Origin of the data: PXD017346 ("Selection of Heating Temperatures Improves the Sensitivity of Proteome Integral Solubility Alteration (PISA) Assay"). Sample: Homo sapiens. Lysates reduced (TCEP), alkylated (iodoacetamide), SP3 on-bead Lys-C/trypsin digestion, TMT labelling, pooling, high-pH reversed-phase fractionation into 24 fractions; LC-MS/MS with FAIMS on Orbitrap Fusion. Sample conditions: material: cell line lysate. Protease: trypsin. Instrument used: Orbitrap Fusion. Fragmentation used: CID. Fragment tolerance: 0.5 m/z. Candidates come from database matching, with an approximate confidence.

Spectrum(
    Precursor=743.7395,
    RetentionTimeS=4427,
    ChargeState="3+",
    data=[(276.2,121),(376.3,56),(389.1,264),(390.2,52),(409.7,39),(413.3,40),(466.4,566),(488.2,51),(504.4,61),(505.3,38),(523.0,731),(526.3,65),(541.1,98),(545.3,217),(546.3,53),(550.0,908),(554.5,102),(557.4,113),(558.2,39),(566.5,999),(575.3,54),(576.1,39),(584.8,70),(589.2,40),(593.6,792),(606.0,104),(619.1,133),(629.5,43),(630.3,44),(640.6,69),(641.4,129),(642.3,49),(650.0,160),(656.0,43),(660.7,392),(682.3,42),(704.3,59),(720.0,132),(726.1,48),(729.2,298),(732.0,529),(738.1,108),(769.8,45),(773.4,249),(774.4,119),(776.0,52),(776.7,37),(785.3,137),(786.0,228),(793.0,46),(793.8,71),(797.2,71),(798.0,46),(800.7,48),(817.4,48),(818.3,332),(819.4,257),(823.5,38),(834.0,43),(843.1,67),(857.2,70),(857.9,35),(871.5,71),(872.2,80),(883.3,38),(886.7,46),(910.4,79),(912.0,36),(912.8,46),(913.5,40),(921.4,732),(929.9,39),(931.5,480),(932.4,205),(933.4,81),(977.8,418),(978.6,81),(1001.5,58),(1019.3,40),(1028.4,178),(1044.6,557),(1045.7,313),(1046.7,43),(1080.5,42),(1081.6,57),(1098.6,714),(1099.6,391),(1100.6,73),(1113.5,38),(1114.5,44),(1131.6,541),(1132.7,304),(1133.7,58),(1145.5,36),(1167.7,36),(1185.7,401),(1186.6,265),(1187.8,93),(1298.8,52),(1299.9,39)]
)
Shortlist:
1. [+229.1629]-DMIDNLLSPDLIDGVLTR | 0.99
Calculated mass: 2228.1925 Da
Precursor mass error: +1.9 ppm
Intensity explained: 64%
Bonds covered: 14 of 17
Source protein: Glia-derived nexin (SERPINE2, P07093)
Precursor neutral mass: 2228.197 Da
Peak identities: {"y2+ +TR": 276.2, "y3+ +L": 389.1, "y4+ +V": 488.2, "y5+ +G": 545.3, "y7+ +ID": 773.4, "y9+ +DL": 1001.5, "y10+ +P": 1098.6, "y10++": 550.0, "y11+ +S": 1185.7, "y11++": 593.6, "y12+ +L": 1298.8, "y12++": 650.0, "b3+ +[+229.1629]-DMI": 589.2, "b4+ +D": 704.3, "b5+ +N": 818.3, "b6+ +L": 931.5, "b6++": 466.4, "b7+ +L": 1044.6, "b8+ +S": 1131.6, "b11++ +PDL": 729.2, "b12++ +I": 785.3, "b14++ +DG": 871.5, "b15++ +V": 921.4, "b16++ +L": 977.8, "b17++ +T": 1028.4, "y10-H2O+": 1080.5, "b6-H2O+": 913.5, "b8-NH3+": 1114.5, "b9-H2O++": 606.0, "b11-H2O++": 720.0, "y12-NH3++ or y12-H2O++": 641.4, "precursor-H2O+++": 738.1, "y3+ 13C": 390.2, "y5+ 13C": 546.3, "y7+ 13C": 774.4, "b6+ 13C": 932.4, "b7+ 13C": 1045.7, "y10+ 13C": 1099.6, "b8+ 13C": 1132.7, "y11+ 13C": 1186.6, "y12+ 13C": 1299.9}